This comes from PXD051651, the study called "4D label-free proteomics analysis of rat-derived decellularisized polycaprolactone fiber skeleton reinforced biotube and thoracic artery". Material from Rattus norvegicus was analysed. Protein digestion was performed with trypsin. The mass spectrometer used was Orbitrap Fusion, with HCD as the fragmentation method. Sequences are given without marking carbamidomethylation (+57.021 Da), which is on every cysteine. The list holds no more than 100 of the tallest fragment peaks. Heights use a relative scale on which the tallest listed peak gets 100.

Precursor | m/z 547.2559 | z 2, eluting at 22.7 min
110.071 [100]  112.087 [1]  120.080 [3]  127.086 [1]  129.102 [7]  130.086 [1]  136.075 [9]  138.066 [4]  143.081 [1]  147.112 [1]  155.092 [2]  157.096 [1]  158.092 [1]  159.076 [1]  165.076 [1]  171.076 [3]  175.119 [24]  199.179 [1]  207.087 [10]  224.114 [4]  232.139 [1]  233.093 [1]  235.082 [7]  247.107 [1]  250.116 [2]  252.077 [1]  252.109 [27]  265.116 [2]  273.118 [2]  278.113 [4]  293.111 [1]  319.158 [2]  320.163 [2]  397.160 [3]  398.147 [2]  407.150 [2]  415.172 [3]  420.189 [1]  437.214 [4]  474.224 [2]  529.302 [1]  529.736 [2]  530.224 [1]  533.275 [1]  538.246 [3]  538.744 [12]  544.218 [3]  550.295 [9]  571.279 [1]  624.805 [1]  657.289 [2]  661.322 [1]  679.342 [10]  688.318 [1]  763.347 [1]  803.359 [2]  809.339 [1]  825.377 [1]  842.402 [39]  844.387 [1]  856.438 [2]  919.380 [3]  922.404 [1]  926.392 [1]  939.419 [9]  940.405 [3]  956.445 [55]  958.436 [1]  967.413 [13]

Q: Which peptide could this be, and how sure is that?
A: HNYEIFDR (99%)

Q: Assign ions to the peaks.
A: 110.07 is imm(H) | 112.09 is imm(R-NH3) | 120.08 is imm(F) | 136.08 is imm(Y) | 158.09 is y1-NH3 | 175.12 is y1 | 224.11 is a2 | 235.08 is b2-NH3 | 250.12 is int. NY-CO | 252.11 is b2 | 265.12 is int. YE-CO | 273.12 is y2-NH3 | 278.11 is int. NY | 293.11 is int. YE | 397.16 is b3-H2O | 398.15 is b3-NH3 | 415.17 is b3 | 420.19 is y3-NH3 | 437.21 is y3 | 533.28 is y4-NH3 | 538.25 is p-H2O²⁺ | 538.74 is p-NH3²⁺ | 544.22 is b4 | 550.30 is y4 | 661.32 is y5-H2O | 679.34 is y5 | 825.38 is y6-NH3 | 842.40 is y6 | 939.42 is y7-NH3 | 956.45 is y7